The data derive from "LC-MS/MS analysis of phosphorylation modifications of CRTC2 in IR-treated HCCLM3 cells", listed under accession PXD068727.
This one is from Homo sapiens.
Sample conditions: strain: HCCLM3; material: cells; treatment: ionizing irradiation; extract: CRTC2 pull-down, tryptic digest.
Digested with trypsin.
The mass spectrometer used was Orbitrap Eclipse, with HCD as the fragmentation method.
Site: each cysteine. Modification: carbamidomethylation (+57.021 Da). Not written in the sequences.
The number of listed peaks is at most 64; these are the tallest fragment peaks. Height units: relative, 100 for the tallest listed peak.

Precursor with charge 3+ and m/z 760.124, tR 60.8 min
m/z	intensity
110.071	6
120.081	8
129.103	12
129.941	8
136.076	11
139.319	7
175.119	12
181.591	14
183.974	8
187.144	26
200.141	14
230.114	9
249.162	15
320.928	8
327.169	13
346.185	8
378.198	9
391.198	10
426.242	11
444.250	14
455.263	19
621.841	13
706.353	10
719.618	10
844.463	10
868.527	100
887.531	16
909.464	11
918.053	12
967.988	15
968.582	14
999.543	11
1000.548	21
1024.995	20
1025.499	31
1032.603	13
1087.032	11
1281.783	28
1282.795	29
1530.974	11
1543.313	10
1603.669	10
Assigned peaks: y1-H2O 129.103 | a2 187.144 | internal TGA 230.114 | b4-H2O 426.242 | b4 444.250 | internal PTGAK 455.263 | y17²⁺ 868.527 | y8 887.531 | y18²⁺ 918.053 | y19²⁺ 968.582 | y20²⁺ 1032.603 | y12 1281.783 | y12+i 1282.795
Likeliest peptide: TIQTVPTGAKPAILTATRPITK (confidence 90%)
Molecular formula: C102H180N28O30
Calculated mass: 2277.3420 Da
Intensity explained: 47%
Cleavages seen: 6 of 21
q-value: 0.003
Organism: Homo sapiens